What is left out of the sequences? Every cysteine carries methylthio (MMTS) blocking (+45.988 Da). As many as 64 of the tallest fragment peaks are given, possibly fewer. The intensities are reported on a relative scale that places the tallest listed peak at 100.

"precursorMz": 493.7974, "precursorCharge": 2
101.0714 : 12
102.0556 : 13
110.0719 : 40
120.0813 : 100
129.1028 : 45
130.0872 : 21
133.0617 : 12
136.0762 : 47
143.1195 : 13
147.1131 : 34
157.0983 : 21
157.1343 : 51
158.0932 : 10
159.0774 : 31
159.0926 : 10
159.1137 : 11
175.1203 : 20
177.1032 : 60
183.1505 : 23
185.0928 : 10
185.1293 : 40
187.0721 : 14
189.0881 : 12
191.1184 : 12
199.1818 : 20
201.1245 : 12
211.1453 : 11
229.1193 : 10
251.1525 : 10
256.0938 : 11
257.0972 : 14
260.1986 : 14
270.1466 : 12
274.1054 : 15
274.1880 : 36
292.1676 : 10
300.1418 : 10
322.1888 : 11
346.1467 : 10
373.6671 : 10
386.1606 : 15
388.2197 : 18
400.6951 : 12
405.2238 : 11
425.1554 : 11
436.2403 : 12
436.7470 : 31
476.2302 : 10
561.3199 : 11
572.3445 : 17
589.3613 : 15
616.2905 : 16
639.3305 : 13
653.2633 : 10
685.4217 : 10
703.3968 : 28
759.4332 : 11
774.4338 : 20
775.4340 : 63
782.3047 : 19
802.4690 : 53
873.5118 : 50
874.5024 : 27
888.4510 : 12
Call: IAVNSLELK - 0.99
PTMs: none | Calculated mass: 985.5808 Da | Mass error: -0.6 ppm | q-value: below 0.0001 | Protein's organism: Saccharomyces cerevisiae
Peaks accounted for: y7 802.4690, a2 157.1343, y8 873.5118, y1-H2O 129.1028, b2 185.1293, y1 147.1131, y6 703.3968, y1-NH3 130.0872, y5 589.3613, y2 260.1986, imm. E 102.0556

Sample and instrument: The sample under study is from Saccharomyces cerevisiae. Sample details: material: mitochondria; method: Orbitrap Exploris 480, DDA positive mode. Digestion protease: trypsin.